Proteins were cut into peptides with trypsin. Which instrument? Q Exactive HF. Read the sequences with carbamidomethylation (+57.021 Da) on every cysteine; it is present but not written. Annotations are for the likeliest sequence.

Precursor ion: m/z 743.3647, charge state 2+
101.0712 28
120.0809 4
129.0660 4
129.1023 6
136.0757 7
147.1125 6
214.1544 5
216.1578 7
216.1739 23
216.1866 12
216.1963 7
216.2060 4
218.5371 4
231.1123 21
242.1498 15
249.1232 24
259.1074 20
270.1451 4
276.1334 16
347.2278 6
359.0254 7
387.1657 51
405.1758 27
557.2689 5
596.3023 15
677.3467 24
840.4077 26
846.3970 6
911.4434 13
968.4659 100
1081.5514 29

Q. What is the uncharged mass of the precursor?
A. 1484.715 Da, where the mass equals 2 times (m/z − 1.00728).

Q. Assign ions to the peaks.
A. immonium Q = 101.0712 | immonium F = 120.0809 | int. GA = 129.0660 | y1-H2O+ = 129.1023 | immonium Y = 136.0757 | y1+ = 147.1125 | int. QI-CO = 214.1544 | int. QI = 242.1498 | a2+ = 249.1232 | b2-H2O+ = 259.1074 | int. FQ = 276.1334 | y3+ = 347.2278 | b3-H2O+ = 387.1657 | b3+ = 405.1758 | b5-H2O+ = 557.2689 | y11-H2O++ = 596.3023 | y6+ = 677.3467 | y7+ = 840.4077 | y8+ = 911.4434 | y9+ = 968.4659 | y10+ = 1081.5514

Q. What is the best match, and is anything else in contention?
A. EFQIGAYSNETVK
Estimated confidence: secure, 99%
Next best: none found

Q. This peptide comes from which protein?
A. Flagellin (NAMH_1611, B9L6L0, Nautilia profundicola), residues 146 to 158.

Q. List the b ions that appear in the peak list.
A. b3.

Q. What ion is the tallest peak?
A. You are looking at y9+ at m/z 968.4659, which corresponds to the last 9 residues (GAYSNETVK), charge 1+.

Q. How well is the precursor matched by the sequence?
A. The error is +0.1 ppm relative to the theoretical m/z of 743.3646.